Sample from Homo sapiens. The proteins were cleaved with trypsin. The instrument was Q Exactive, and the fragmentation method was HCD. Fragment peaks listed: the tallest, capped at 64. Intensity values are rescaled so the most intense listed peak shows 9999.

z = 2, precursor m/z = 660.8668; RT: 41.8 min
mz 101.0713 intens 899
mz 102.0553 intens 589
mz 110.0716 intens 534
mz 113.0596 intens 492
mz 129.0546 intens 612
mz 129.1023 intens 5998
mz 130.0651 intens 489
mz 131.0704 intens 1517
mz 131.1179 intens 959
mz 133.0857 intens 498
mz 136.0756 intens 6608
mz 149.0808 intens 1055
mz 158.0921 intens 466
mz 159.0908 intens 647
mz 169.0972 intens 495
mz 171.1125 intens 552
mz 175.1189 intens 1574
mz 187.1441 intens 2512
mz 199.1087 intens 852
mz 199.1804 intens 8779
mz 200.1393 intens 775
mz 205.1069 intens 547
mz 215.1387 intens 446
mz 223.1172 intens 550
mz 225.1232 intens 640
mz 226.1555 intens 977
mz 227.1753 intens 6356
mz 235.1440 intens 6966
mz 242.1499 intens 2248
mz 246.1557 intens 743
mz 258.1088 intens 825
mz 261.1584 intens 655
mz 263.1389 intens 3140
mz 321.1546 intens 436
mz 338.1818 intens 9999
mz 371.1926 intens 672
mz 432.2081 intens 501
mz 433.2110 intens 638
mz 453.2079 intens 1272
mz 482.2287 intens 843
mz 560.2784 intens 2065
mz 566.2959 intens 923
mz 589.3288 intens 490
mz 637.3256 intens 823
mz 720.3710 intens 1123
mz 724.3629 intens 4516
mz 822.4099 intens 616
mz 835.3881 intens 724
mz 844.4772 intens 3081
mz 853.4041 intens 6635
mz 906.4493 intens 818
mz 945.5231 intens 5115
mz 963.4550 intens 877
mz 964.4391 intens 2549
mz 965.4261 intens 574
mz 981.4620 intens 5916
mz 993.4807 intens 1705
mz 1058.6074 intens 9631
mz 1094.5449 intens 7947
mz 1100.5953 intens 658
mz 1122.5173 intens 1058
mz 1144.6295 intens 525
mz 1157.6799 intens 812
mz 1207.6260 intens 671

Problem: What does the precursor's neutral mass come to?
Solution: With 1.00728 as the proton mass, (m/z − 1.00728) × 2 = 1319.719 Da.

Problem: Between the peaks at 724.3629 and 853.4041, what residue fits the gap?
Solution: Subtraction gives 129.0412, which matches the residue mass of glutamate (E) (129.0426).

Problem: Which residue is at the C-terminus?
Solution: Arginine (R)

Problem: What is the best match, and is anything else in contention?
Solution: IIIQESALDYR - 90%

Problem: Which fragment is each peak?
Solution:
  338.1818 y2
  199.1804 a2
  1094.5449 y9
  853.4041 y7
  136.0756 imm Y
  227.1753 b2
  981.4620 y8
  724.3629 y6
  964.4391 y8-NH3
  242.1499 IQ internal
  175.1189 y1
  453.2079 y3
  566.2959 y4
  101.0713 imm Q
  963.4550 y8-H2O
  482.2287 y8-H2O(2+)
  258.1088 QE internal
  637.3256 y5
  835.3881 y7-H2O
  371.1926 IQE internal
  1207.6260 y10
  102.0553 imm E
  158.0921 y1-NH3
  321.1546 y2-NH3

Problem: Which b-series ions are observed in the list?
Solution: b2.

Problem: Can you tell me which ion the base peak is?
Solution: What appears at m/z 338.1818 is y2, namely the last 2 residues (YR), charge 1+.

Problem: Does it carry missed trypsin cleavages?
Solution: Missed sites: 0.

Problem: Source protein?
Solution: Golgi apparatus protein 1 (GLG1, Q92896), residues 990 to 1000.